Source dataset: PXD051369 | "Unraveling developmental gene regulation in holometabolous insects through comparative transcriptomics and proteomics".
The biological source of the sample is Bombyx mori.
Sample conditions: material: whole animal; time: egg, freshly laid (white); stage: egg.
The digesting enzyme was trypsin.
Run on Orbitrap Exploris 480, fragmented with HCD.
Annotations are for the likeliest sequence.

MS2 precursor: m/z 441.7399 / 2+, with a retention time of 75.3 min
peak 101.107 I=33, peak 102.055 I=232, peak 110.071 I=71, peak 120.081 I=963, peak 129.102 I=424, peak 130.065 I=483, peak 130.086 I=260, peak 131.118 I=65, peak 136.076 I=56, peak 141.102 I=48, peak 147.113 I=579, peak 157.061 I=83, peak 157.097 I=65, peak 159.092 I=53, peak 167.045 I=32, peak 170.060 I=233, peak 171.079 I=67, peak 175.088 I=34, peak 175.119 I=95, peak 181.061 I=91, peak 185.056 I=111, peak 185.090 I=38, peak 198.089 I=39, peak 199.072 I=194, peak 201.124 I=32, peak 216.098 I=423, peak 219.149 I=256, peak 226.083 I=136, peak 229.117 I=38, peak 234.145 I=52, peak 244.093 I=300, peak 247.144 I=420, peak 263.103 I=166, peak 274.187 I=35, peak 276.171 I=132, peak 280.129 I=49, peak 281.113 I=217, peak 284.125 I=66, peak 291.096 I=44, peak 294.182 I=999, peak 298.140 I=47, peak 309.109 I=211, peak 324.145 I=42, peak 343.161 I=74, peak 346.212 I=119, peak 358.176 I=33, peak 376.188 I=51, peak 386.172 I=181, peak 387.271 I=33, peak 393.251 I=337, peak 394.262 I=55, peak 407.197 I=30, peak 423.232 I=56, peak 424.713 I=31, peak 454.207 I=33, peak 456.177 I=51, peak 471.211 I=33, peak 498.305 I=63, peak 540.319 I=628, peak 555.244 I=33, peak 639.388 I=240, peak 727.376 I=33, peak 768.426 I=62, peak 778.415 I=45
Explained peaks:
* 147.113 = y1 +K
* 294.182 = y2 +F
* 393.251 = y3 +V
* 540.319 = y4 +F
* 639.388 = y5 +V
* 768.426 = y6 +E
* 244.093 = b2 +NE
* 343.161 = b3 +V
* 129.102 = y1-H2O
* 130.086 = y1-NH3
* 276.171 = y2-H2O
* 226.083 = b2-H2O
* 216.098 = a2
* 201.124 = internal EV-CO
* 219.149 = internal VF-CO
* 229.117 = internal EV
* 247.144 = internal VF
* 346.212 = internal VFV
* 358.176 = internal EVF-H2O
* 376.188 = internal EVF
* 101.107 = imm. K
* 102.055 = imm. E
* 120.081 = imm. F
Proposed sequence: NEVFVFK
Confidence: 99%
Not ruled out: none in contention
Chemical formula: C43H63N9O11; Calculated mass: 881.4647 Da; Error: +0.6 ppm; Matched intensity: 66%; Backbone bonds with an ion: 6 of 6; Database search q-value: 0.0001; Source protein: NECAP PHear domain-containing protein (A0A8R2LX44); Neutral mass: 881.465 Da; Stretches of unproven order: none